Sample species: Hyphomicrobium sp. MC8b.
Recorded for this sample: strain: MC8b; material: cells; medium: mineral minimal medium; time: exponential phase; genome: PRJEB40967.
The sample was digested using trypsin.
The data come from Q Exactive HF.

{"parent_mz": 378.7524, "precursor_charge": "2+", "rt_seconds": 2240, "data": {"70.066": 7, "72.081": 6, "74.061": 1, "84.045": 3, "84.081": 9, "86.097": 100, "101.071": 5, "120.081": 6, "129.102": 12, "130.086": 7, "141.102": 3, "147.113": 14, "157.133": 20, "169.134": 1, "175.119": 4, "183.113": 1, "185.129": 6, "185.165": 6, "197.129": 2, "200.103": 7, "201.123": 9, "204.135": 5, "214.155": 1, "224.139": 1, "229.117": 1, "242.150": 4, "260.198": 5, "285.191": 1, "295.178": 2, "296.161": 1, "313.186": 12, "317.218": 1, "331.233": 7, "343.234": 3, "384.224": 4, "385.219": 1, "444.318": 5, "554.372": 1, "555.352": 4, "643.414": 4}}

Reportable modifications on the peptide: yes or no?
None to report.

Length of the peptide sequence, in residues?
7 residues long.

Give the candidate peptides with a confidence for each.
LAQLALK
Match confidence: 99%

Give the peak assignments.
y1 147.113; y2 260.198; y3 331.233; y4 444.318; y6 643.414; b2 185.129; b3 313.186; y1-H2O 129.102; y1-NH3 130.086; y5-NH3 555.352; b3-H2O 295.178; b3-NH3 296.161; a2 157.133; a3 285.191; AQ internal 200.103; QL-CO internal 214.155; QL internal 242.150; AQLA internal 384.224; imm. Q-NH3 84.045; imm. K-NH3 84.081; imm. L/I 86.097; imm. Q 101.071

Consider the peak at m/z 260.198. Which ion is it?
That peak, m/z 260.198, is y2: the last 2 residues (LK), charge 1+.

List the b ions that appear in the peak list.
b2 and b3.